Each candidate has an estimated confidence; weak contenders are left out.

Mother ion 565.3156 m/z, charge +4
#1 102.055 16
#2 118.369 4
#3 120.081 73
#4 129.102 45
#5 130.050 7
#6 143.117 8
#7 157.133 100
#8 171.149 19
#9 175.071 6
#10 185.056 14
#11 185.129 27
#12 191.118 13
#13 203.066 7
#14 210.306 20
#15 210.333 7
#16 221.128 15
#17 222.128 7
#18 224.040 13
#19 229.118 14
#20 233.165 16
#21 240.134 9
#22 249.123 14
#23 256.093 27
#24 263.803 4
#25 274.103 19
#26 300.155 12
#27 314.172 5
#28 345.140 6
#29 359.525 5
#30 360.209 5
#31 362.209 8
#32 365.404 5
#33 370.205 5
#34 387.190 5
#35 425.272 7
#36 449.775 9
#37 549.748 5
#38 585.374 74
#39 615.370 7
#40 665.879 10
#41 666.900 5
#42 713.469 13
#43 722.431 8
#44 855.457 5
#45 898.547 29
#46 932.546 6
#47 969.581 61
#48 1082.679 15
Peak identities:
mz,ion
585.374,y5
713.469,y6 +K
898.547,y8 +GQ
449.775,y8(2+)
969.581,y9 +A
1082.679,y10 +I
615.370,y11(2+) +F
722.431,y13(2+) +LT
185.129,b2 +AI
300.155,b3 +D
387.190,b4 +S
157.133,a2
175.071,internal DS-28
185.056,internal DS-18
203.066,internal DS
221.128,internal TF-28
229.118,internal ID
249.123,internal TF
256.093,internal DSA-18
274.103,internal DSA
362.209,internal LTF
102.055,imm. E
120.081,imm. F
Best hit: AIDSAVEELTFIAGQKPVVTR[Methyl] - 0.80
Measured neutral mass: 2257.233 Da

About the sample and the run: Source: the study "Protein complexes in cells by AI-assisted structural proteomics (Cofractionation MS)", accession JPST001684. Sample source (organism): Bacillus subtilis subsp. subtilis str. 168. Sample details: strain: 168. Peptides were generated by digestion with trypsin. The measurements were made on Q Exactive.